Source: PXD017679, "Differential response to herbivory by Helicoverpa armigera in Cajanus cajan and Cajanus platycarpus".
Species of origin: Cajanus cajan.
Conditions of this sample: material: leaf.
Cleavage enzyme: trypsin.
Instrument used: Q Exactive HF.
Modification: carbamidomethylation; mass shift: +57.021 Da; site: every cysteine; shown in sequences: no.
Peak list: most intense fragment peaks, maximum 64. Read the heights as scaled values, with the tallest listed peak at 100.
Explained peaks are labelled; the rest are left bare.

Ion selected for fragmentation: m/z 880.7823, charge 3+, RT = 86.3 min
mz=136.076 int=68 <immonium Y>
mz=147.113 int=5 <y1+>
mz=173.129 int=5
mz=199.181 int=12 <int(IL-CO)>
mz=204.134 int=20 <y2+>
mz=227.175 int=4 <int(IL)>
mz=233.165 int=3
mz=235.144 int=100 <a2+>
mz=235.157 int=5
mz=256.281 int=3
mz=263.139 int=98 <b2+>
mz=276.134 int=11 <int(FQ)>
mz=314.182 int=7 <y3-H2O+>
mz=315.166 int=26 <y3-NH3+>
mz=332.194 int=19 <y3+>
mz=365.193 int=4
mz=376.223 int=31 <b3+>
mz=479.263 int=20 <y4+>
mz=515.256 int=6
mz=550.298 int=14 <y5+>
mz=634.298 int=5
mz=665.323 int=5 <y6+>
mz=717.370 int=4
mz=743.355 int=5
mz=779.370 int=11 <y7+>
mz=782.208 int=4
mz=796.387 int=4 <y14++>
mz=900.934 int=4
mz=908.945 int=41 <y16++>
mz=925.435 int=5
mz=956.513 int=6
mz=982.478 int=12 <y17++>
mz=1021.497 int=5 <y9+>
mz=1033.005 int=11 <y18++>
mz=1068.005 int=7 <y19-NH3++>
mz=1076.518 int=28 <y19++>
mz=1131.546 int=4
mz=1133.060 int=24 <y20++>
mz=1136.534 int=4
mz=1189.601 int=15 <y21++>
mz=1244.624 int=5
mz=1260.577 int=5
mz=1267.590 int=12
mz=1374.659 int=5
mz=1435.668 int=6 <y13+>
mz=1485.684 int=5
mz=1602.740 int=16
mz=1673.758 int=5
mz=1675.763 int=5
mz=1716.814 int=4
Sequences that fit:
#1 YVILSTFPQRPTTDEINDAFQGK (confidence 99%)
PTMs: none
Calculated monoisotopic mass: 2639.3231 Da
Share of listed intensity explained: 83%
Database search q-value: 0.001
Protein: DUF1995 domain-containing protein (KK1_003173, A0A151SQA7)
Location: 378-400
Organism: Cajanus cajan
Neutral mass: 2639.325 Da